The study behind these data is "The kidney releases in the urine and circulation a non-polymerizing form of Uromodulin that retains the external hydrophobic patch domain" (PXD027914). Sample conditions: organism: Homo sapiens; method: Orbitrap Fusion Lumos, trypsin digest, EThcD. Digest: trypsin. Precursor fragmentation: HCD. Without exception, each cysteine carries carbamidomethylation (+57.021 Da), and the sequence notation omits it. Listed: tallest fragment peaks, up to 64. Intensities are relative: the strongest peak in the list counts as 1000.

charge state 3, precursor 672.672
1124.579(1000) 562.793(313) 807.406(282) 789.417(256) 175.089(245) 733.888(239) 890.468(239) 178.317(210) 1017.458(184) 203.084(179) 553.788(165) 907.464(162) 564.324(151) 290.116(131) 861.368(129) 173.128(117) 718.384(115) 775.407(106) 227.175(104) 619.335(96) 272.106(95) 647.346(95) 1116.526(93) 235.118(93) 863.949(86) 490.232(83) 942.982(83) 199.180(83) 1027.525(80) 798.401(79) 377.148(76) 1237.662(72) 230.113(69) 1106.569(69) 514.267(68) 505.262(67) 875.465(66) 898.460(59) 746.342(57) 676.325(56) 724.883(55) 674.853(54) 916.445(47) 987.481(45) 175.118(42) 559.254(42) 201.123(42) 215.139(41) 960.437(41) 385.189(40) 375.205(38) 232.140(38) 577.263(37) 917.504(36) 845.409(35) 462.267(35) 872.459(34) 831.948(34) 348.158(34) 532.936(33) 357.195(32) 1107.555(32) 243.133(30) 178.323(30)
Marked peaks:
m/z 175.118: y1 +R
m/z 462.267: y4 +TVS
m/z 647.346: y6 +GQ
m/z 718.384: y7 +A
m/z 789.417: y8 +A
m/z 890.468: y9 +T
m/z 1027.525: y10 +H
m/z 514.267: y10^2+
m/z 1124.579: y11 +P
m/z 562.793: y11^2+
m/z 1237.662: y12 +I
m/z 619.335: y12^2+
m/z 733.888: y14^2+ +TQ
m/z 807.406: y15^2+ +M(ox)
m/z 863.949: y16^2+ +L
m/z 907.464: y17^2+ +S
m/z 942.982: y18^2+ +A
m/z 203.084: b2 +MA
m/z 290.116: b3 +S
m/z 872.459: y9-18
m/z 505.262: y10-18^2+
m/z 1106.569: y11-18
m/z 1107.555: y11-17
m/z 553.788: y11-18^2+
m/z 674.853: y13-17^2+
m/z 724.883: y14-18^2+
m/z 775.407: y15-64^2+
m/z 798.401: y15-18^2+
m/z 831.948: y16-64^2+
m/z 875.465: y17-64^2+
m/z 898.460: y17-18^2+
m/z 272.106: b3-18
m/z 385.189: b4-18
m/z 676.325: b13-18^2+
m/z 175.089: a2
m/z 173.128: int SL-28
m/z 201.123: int SL
m/z 230.113: int TQ
m/z 235.118: int PH
m/z 348.158: int SLM(ox)
m/z 377.148: int M(ox)TQ
m/z 490.232: int LM(ox)TQ
Putative IDs:
* MASLM(ox)TQIPHTAAGQTVSR, 99%
Modifications: oxidation on M5
Calculated mass: 2014.9928 Da
Matched intensity: 78%
Backbone bonds with an ion: 14 of 18
Observed mass: 2014.994 Da
Residues whose order the peaks leave open: T6-Q7, G14-Q15, T16-S18